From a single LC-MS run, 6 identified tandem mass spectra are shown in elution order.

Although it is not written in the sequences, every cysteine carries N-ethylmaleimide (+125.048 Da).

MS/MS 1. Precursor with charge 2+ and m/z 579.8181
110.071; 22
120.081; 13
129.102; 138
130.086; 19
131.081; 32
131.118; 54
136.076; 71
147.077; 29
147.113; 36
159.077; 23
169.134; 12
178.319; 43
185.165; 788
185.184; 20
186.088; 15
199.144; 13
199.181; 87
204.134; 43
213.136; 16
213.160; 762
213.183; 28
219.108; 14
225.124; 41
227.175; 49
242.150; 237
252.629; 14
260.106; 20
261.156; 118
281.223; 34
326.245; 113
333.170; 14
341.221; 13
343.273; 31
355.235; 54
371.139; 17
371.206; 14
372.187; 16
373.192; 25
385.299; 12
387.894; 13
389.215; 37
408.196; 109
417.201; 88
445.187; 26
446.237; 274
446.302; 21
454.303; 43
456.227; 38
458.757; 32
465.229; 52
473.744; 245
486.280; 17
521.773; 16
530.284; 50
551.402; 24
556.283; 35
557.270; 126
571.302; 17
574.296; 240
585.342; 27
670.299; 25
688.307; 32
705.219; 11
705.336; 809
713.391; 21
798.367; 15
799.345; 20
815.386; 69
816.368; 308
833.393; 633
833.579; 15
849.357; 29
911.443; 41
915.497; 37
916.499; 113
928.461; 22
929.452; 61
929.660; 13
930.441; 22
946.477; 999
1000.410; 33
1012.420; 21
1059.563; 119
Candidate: VLLQMQGQGGK
P(correct): 99%
Ion assignments:
129.10: y1-H2O
130.09: y1-NH3
147.11: y1
185.17: a2
186.09: int QG
199.18: int LL-CO
204.13: y2
213.16: b2
227.18: int LL
242.15: int LQ
260.11: int QM
261.16: y3
326.25: b3
355.24: int LLQ
371.21: y4-H2O
372.19: y4-NH3
373.19: int LQM
389.22: y4
417.20: y8(2+)
445.19: int QMQG
446.24: y5
454.30: b4
465.23: y9-NH3(2+)
473.74: y9(2+)
521.77: y10-NH3(2+)
530.28: y10(2+)
557.27: y6-NH3
571.30: precursor-NH3(2+)
574.30: y6
585.34: b5
688.31: y7-NH3
705.34: y7
816.37: y8-NH3
833.39: y8
929.45: y9-NH3
946.48: y9
1059.56: y10

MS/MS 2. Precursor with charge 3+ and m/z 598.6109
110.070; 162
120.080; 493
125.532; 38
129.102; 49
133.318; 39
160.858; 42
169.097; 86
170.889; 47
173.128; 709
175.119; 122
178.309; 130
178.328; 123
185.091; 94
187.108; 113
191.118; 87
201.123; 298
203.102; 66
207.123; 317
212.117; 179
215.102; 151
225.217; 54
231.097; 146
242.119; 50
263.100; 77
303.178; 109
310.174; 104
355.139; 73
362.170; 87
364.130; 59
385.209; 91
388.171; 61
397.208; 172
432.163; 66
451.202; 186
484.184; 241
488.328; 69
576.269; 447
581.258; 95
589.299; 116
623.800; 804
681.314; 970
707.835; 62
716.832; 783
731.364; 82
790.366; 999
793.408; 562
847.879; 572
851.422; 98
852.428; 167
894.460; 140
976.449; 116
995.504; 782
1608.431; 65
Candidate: VDFADGGRPSPNGFSDR
P(correct): 99%
Ion assignments:
120.08: imm(F)
175.12: y1
185.09: int PS
187.11: a2
215.10: b2
263.10: int DF
362.17: b3
388.17: y7-NH3(2+)
623.80: y12(2+)
681.31: y13(2+)
716.83: y14(2+)
790.37: y15(2+)
847.88: y16(2+)
976.45: y9

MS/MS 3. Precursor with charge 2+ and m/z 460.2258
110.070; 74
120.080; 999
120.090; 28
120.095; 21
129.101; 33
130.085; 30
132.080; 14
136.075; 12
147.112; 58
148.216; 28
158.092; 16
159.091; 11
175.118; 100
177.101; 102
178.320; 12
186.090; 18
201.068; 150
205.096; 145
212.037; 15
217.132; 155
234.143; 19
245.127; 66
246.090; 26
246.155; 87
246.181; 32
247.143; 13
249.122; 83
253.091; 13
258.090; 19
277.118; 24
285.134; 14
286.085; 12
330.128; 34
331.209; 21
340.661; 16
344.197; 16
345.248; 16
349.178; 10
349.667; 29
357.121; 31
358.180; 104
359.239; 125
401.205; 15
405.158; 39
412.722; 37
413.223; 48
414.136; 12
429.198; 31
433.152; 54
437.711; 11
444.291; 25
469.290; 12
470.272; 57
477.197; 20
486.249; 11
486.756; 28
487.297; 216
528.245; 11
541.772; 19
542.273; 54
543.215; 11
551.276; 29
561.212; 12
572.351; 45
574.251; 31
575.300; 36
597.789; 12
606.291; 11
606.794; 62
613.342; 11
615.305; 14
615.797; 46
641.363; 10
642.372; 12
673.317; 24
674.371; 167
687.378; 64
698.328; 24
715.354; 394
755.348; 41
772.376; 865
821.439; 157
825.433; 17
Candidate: FGCQLAR
P(correct): 99%
Ion assignments:
120.08: imm(F)
158.09: y1-NH3
175.12: y1
177.10: a2
205.10: b2
246.16: y2
258.09: int GC-CO
286.09: int GC
349.67: y5-NH3(2+)
357.12: int CQ
358.18: y5(2+)
359.24: y3
405.16: a3
433.15: b3
469.29: y4-H2O
470.27: y4-NH3
487.30: y4
561.21: b4
698.33: y5-NH3
715.35: y5
755.35: y6-NH3
772.38: y6

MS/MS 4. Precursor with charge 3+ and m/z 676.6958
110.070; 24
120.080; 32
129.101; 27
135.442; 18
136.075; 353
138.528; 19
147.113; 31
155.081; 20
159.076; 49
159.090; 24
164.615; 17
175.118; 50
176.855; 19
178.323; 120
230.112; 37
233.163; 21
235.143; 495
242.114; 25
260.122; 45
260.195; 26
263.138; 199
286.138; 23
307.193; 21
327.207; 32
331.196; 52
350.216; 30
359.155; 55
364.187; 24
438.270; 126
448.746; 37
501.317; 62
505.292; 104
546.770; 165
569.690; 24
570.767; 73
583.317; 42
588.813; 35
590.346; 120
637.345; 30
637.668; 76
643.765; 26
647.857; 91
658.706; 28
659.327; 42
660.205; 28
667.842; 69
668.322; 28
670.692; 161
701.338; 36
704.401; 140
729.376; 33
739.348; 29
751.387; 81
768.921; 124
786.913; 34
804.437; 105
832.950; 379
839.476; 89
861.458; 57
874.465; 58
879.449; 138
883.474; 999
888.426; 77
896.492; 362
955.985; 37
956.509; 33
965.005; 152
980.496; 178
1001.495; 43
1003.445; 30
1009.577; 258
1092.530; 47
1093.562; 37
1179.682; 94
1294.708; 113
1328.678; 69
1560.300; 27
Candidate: VYTGAEIDGILGGSTRPPPK
P(correct): 99%
Ion assignments:
129.10: y1-H2O
136.08: imm(Y)
147.11: y1
230.11: int TGA
235.14: a2
263.14: b2
286.14: int IDG
359.16: int TGAE
364.19: b3
438.27: y4
448.75: y9(2+)
505.29: y10(2+)
590.35: y12(2+)
647.86: y13(2+)
670.69: precursor-H2O(3+)
704.40: y14(2+)
768.92: y15(2+)
804.44: y16(2+)
832.95: y17(2+)
839.48: y8
874.47: y18-H2O(2+)
883.47: y18(2+)
896.49: y9
965.01: y19(2+)
1001.50: b10-H2O
1009.58: y10
1179.68: y12
1294.71: y13
Likely also present: TGTLTQNAMLFR (2+), giving b2 159.08, y1 175.12, b3 260.12, y5 637.35, y6 751.39, y7 879.45, y8 980.50

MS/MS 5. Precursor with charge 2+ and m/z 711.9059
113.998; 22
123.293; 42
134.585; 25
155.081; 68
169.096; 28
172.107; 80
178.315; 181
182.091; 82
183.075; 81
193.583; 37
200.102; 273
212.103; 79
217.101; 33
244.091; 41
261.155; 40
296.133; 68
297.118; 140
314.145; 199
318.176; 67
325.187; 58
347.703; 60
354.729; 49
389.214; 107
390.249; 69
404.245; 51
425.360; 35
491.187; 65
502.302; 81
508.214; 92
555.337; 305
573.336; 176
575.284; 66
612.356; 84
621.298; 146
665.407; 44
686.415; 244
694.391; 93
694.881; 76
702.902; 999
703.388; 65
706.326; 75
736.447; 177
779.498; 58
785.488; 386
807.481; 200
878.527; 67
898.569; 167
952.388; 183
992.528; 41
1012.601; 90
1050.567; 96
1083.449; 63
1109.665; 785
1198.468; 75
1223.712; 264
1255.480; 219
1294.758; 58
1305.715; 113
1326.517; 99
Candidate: QANPNIVIALAGNK
P(correct): 99%
Ion assignments:
172.11: a2
182.09: b2-H2O
183.08: b2-NH3
200.10: b2
212.10: int NP
261.16: y2
296.13: b3-H2O
297.12: b3-NH3
314.15: b3
318.18: y3
325.19: int PNI
389.21: y4
502.30: y5
508.21: b5-NH3
555.34: y11(2+)
573.34: y6
612.36: y12(2+)
621.30: b6-NH3
686.42: y7
702.90: precursor-H2O(2+)
703.39: precursor-NH3(2+)
785.49: y8
898.57: y9
1012.60: y10
1109.67: y11
1223.71: y12
1294.76: y13

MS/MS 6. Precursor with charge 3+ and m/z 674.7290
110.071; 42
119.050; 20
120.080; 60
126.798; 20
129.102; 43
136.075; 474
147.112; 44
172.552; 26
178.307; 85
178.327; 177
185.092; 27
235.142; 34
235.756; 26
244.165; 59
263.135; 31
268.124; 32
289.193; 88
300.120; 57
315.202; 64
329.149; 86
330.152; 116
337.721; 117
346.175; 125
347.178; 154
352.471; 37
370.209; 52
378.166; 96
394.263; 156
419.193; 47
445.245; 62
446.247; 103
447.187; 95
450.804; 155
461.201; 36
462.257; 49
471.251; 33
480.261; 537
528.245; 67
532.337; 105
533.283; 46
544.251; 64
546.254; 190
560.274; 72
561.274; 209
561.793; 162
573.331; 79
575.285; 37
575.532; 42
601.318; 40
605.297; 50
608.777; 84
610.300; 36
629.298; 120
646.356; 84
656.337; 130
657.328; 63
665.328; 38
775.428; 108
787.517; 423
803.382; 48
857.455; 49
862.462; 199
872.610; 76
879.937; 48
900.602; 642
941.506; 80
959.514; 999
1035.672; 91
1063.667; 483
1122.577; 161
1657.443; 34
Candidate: IRLPPPLLYPSTTSTPLR
P(correct): 90%
Ion assignments:
136.08: imm(Y)
185.09: int PS
235.14: y4-NH3(2+)
289.19: b5(2+)
337.72: b6(2+)
394.26: b7(2+)
450.80: b8(2+)
471.25: y9-H2O(2+)
480.26: y9(2+)
532.34: b9(2+)
561.79: y10(2+)
573.33: y5
775.43: y7
787.52: b7
862.46: y8
872.61: a8
900.60: b8
941.51: y9-H2O
959.51: y9
1035.67: a9
1063.67: b9
1122.58: y10

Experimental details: Species listed for the study: Yarrowia lipolytica and Rhodotorula toruloides. Proteolysis: trypsin. For these spectra the fragmentation method was HCD.